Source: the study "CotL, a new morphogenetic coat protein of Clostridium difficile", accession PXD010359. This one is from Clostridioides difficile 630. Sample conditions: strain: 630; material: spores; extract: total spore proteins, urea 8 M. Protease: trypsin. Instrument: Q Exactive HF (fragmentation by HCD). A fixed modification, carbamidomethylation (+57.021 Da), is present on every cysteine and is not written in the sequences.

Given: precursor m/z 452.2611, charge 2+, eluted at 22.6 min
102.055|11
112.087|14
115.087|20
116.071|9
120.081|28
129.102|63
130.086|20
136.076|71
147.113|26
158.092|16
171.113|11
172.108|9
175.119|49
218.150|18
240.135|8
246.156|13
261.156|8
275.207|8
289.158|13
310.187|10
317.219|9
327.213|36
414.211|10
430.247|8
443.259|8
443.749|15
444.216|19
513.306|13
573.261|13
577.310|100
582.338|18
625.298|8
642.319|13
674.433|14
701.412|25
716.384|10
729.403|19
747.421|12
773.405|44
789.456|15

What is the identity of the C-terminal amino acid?
Arginine [R].

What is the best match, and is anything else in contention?
LGRPTGFR
Conf.: high, 95%
Also possible: nothing close

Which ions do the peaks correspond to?
y1 (175.119), y5 (577.310), y5(2+) (289.158), b2 (171.113), b3 (327.213), b6 (582.338), b7 (729.403), y1-17 (158.092), y6-17 (716.384), y7-17 (773.405), b3-17 (310.187), a7 (701.412), precursor-18(2+) (443.259), precursor-17(2+) (443.749), imm R-17 (112.087), imm F (120.081)